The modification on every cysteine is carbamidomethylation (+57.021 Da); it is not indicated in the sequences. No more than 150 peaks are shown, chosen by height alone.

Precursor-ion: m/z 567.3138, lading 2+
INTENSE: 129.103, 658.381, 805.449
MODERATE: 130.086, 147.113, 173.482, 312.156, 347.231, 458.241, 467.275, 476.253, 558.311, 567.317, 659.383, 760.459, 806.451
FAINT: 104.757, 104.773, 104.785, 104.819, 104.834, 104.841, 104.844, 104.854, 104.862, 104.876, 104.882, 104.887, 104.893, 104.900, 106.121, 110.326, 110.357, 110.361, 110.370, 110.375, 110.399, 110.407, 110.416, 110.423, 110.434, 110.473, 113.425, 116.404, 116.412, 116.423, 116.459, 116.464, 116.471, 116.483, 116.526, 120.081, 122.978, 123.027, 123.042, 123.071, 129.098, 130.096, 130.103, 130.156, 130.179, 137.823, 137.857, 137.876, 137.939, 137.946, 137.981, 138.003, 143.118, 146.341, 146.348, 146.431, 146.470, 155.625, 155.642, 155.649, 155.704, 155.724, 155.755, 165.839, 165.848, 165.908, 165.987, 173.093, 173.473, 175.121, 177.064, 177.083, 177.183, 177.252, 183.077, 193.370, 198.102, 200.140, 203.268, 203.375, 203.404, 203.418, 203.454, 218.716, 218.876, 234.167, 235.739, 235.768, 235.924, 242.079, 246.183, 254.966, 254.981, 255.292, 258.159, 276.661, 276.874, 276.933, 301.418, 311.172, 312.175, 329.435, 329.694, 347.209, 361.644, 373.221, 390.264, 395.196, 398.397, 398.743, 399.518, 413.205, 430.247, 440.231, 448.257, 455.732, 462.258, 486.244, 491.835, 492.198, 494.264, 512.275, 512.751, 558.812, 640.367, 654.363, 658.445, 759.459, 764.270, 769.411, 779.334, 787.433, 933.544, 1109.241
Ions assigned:
ion	m/z
y1 +K	147.113
y2 +V	246.183
y3 +T	347.231
y4 +D	462.258
y6 +PV	658.381
y6^2+	329.694
y7 +F	805.449
y8 +K	933.544
y8^2+	467.275
b4	476.253
b9^2+	494.264
y1-H2O	129.103
y1-NH3	130.086
y6-H2O	640.367
y7-H2O	787.433
b2-H2O	183.077
b3-H2O	311.172
b3-NH3	312.156
b4-H2O	458.241
b6-H2O	654.363
a2	173.093
a4	448.257
precursor-H2O^2+	558.311
precursor^2+	567.317
int AK	200.140
int AKF	347.209
int PVDT	413.205
int PVDTV	512.275
imm F	120.081
b3-H2O 13C	312.175
precursor-H2O^2+ 13C	558.812
y6 13C	659.383
y7 13C	806.451
Potential peptides:
1) EAKFPVDTVK, probability 99%
Mods: none
Elemental formula: C52H84N12O16
Calculated mass: 1132.6128 Da
Precursor error: +0.2 ppm
Observed mass: 1132.613 Da
Order not fixed by the main ion series: E1-A2, P5-V6

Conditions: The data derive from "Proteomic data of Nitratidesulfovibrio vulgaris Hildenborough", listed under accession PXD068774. Organism: Nitratidesulfovibrio vulgaris str. Hildenborough. Conditions of this sample: strain: Hildenborough DSM 644; material: whole cell pellet; treatment: no sulfamethoxazole; dose: 0 µM; medium: hydrogen, acetate, sulfate; time: day 31, late stationary phase; extract: tryptic digest of crude extract. Enzyme: trypsin. Measured on Orbitrap Fusion (HCD).